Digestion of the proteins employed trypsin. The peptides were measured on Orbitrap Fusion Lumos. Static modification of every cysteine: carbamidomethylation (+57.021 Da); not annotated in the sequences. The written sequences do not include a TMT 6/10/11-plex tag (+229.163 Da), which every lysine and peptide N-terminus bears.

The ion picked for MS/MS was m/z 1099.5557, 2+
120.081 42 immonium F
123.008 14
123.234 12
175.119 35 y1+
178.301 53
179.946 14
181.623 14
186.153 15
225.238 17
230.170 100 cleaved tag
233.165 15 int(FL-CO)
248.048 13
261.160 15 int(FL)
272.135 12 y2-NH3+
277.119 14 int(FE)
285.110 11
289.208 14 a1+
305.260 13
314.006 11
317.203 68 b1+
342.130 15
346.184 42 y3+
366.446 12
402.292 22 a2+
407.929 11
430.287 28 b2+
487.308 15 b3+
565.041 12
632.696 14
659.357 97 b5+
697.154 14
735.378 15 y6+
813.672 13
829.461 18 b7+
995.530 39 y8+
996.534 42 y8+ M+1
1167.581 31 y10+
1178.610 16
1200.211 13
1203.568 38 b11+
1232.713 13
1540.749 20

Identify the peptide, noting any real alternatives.
SLGGDVASDGDFLIFEGNR 99%

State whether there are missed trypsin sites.
Missed sites: 0.

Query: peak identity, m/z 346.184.
What appears at m/z 346.184 is y3+, namely the last 3 residues (GNR), charge 1+.